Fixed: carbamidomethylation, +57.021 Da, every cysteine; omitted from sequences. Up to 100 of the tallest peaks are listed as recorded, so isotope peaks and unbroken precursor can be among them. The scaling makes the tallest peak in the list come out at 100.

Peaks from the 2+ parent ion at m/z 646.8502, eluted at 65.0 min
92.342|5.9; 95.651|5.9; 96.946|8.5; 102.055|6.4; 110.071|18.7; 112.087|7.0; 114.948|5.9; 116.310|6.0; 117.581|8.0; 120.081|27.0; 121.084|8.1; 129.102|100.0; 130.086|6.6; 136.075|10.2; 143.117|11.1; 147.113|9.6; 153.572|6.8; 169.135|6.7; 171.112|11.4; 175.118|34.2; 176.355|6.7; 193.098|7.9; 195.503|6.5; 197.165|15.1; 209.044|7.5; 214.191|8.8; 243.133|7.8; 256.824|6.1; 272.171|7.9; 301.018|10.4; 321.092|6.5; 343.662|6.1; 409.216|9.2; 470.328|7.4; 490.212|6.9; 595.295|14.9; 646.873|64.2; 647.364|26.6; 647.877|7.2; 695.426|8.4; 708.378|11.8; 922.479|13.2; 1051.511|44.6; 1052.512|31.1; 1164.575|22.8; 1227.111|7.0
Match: KIEDVLWAYR
Confidence: confident, 99%
Competing matches: n/a
PTMs: none
Precursor error: -5.1 ppm
Explained intensity: 28%
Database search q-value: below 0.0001
Species: Nitrospira moscoviensis
Measured neutral mass: 1291.686 Da
Assigned peaks: 102.055: imm E; 112.087: imm R-NH3; 136.075: imm Y; 175.118: y1; 214.191: a2; 409.216: y3; 595.295: y4; 708.378: y5; 922.479: y7; 1051.511: y8; 1052.512: y8 iso1

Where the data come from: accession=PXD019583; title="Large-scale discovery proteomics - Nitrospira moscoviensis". The sample was sourced from Nitrospira moscoviensis. The sample: run type: fraction series; strain: M-1; genome: NZ_CP011801.1; material: cells; medium: NOB mineral salts medium with nitrite; setting: membrane bioreactor, steady state; extract: soluble protein fraction, high pH reversed-phase fractionated; fraction: high pH fraction 8. The proteins underwent trypsin digestion. Instrument = Q Exactive.